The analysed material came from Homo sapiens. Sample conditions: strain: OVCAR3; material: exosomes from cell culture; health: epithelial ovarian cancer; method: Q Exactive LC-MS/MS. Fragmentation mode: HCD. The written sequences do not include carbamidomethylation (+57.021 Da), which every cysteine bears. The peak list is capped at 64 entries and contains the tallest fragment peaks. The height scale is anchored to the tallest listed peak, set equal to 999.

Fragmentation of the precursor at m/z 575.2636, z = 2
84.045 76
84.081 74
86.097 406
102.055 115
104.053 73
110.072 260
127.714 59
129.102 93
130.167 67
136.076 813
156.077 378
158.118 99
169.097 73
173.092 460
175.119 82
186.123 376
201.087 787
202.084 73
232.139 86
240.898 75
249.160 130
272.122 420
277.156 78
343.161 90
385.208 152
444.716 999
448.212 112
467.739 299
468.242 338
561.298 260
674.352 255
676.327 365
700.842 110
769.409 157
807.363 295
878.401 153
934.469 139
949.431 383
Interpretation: AEAAMDISEGR
Probability correct: 99%
Modified residues: none
Chemical formula: C45H76N14O19S
Bonds covered: 8 of 10
Protein match: Ubiquitin carboxyl-terminal hydrolase 5 (USP5, P45974)
Residues: 768-778
Taxon: Homo sapiens
Observed mass: 1148.513 Da
Residues the ladder does not order: A1-E2, S8-E9
Ions assigned: 84.05 is Imm-E-H2O, 86.10 is Imm-L/I, 102.06 is Imm-E, 104.05 is Imm-M, 173.09 is a2, 175.12 is y1, 201.09 is b2, 232.14 is y2, 272.12 is b3, 343.16 is b4, 448.21 is y4, 561.30 is y5, 676.33 is y6, 807.36 is y7, 878.40 is y8, 949.43 is y9